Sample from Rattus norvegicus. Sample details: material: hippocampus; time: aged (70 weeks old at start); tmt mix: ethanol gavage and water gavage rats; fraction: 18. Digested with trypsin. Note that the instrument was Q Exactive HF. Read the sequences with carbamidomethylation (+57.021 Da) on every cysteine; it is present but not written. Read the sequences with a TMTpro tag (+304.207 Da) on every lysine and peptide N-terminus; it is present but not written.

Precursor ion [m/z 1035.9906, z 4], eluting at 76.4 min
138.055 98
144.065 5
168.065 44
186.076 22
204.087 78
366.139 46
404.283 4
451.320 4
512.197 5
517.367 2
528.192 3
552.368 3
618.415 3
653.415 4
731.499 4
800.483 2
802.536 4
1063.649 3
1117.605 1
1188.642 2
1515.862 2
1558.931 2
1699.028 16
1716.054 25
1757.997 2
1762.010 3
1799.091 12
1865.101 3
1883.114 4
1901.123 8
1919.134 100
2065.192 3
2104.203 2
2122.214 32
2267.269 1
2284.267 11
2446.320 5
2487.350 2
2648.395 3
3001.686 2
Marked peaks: 451.320 y1 +K, 552.368 y2 +T, 653.415 y3 +T, 800.483 y4 +F, 404.283 b1 +V, 517.367 b2 +L, 618.415 b3 +T, 731.499 b4 +L, 802.536 b5 +A, 1063.649 b7 +NF, 138.055 ox HexNAc fragment, 144.065 ox HexNAc fragment, 168.065 ox HexNAc-2H2O, 186.076 ox HexNAc-H2O, 204.087 ox HexNAc, 366.139 ox HexHexNAc, 512.197 ox HexHexNAcFuc, 528.192 ox Hex2HexNAc, 1716.054 Y0, 1919.134 Y1, 2065.192 Y1+Fuc, 2122.214 Y2, 2284.267 Y3, 2446.320 Y4
Rank 1: VLTLANFTTK with an N-glycan of about 2425 Da, composition not settled
Match probability: 90%
Close rivals: none found
Precursor neutral mass: 4139.933 Da